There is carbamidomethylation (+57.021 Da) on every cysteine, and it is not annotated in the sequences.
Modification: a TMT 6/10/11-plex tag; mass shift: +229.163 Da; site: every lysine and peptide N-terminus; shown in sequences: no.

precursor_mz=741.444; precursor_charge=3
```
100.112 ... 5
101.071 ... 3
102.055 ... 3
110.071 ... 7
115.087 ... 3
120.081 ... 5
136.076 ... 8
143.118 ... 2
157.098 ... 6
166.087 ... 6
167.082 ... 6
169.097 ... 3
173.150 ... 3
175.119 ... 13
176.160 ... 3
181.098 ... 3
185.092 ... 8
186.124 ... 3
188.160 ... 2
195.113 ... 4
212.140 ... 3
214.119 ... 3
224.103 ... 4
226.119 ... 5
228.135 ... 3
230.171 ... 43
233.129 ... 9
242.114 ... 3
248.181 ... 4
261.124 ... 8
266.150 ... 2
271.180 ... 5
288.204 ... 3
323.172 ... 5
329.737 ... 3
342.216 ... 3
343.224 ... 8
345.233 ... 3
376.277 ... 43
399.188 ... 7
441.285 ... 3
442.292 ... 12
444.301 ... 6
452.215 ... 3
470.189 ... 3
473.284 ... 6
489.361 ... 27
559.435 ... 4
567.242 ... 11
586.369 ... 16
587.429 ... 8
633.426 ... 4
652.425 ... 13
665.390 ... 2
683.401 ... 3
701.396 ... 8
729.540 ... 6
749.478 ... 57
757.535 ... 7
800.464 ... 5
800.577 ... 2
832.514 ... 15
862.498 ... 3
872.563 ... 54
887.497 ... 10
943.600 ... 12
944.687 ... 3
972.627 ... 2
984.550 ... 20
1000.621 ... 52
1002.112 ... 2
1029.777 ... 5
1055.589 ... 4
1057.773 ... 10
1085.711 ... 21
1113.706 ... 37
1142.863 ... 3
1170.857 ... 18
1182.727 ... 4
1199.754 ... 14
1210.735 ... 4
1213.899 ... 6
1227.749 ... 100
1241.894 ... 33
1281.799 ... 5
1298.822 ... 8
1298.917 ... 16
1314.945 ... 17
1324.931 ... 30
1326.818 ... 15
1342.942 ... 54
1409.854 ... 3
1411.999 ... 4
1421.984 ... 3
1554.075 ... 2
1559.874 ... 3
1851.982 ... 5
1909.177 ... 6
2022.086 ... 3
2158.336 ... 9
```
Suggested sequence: KAVDAGLNVM(ox)PYIK (confidence 99%)
Calculated monoisotopic mass: 2221.3113 Da; Intensity explained: 53%; Cleavages seen: 13 of 13; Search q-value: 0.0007; Protein: Cytoplasmic aconitate hydratase (ACO1, P21399); Neutral mass: 2221.310 Da; Residues the ladder does not order: none
Marked peaks: y1 = 376.277, y2 = 489.361, y3 = 652.425, y4 = 749.478, b1 = 587.429, b2^2 = 329.737, b3 = 757.535, b4 = 872.563, b5 = 943.600, b6 = 1000.621, b7 = 1113.706, b8 = 1227.749, b9 = 1326.818, y5-CH4SO = 832.514, b10-CH4SO = 1409.854, a1 = 559.435, a3 = 729.540, a6 = 972.627, a7 = 1085.711, a8 = 1199.754, a9 = 1298.822, int. NV-CO = 186.124, int. NV = 214.119, int. LN = 228.135, int. PY-CO = 233.129, int. PY = 261.124, imm(Y) = 136.076, tag ion = 230.171

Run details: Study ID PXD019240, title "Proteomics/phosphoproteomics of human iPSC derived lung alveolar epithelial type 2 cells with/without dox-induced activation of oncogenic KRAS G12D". Derived from Homo sapiens. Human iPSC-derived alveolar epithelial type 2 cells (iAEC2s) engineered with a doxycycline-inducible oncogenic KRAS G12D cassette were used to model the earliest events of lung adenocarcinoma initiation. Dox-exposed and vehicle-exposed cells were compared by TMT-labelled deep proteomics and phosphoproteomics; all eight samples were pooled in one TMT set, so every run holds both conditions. enzyme=trypsin. Note that the instrument was Q Exactive HF-X. Processing: isotope clusters collapsed and converted to charge 1; other peaks left as measured.